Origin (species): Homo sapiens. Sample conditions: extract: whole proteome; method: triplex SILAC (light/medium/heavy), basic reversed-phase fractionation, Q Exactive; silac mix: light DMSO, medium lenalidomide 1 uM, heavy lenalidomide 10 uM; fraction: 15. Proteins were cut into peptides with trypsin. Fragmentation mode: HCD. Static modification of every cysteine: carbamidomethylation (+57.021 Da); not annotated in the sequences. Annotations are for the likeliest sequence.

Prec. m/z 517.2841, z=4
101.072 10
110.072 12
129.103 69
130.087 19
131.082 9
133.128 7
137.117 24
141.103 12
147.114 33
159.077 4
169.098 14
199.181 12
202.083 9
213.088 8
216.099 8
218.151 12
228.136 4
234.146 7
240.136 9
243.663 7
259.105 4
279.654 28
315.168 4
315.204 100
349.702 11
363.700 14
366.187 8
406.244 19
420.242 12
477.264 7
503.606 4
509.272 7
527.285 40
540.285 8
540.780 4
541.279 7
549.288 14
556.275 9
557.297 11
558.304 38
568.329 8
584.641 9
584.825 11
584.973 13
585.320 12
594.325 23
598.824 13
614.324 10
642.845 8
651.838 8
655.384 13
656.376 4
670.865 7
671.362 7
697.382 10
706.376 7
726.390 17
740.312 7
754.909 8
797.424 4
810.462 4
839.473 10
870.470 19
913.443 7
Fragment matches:
* 147.114 = y(1)
* 218.151 = y(2)
* 315.204 = y(3)
* 527.285 = y(5)
* 655.384 = y(6)
* 870.470 = y(8)
* 557.297 = y(11)(2+)
* 614.324 = y(12)(2+)
* 670.865 = y(13)(2+)
* 754.909 = y(15)(2+)
* 503.606 = y(15)(3+)
* 159.077 = b(2)
* 558.304 = b(5)
* 279.654 = b(5)(2+)
* 726.390 = b(7)
* 363.700 = b(7)(2+)
* 839.473 = b(8)
* 420.242 = b(8)(2+)
* 477.264 = b(9)(2+)
* 549.288 = b(11)(2+)
* 598.824 = b(12)(2+)
* 706.376 = b(14)(2+)
* 584.641 = b(17)(3+)
* 129.103 = y(1)-H2O
* 130.087 = y(1)-NH3
* 509.272 = y(5)-H2O
* 697.382 = y(14)-H2O(2+)
* 540.285 = b(5)-H2O
* 541.279 = b(5)-NH3
* 540.780 = b(11)-NH3(2+)
* 131.082 = a(2)
* 141.103 = int(PA-CO)
* 169.098 = int(PA)
* 202.083 = int(NS)
* 213.088 = int(DP)
* 216.099 = int(SQ)
* 228.136 = int(LN)
* 259.105 = int(NSG)
* 315.168 = int(LNS)
* 101.072 = imm(Q)
* 584.973 = b(17)(3+)+i
* 671.362 = y(13)(2+)+i
Peptide: GTKRDPALNSGVSQKPDPAK - confident
Modifications: none; Elemental formula: C87H148N28O30; Theoretical neutral mass: 2065.0916 Da; Error: +7.6 ppm; Backbone bonds with an ion: 12 of 19; Protein: DNA topoisomerase 2-alpha (TOP2A, P11388); Location: 1440-1459; Organism: Homo sapiens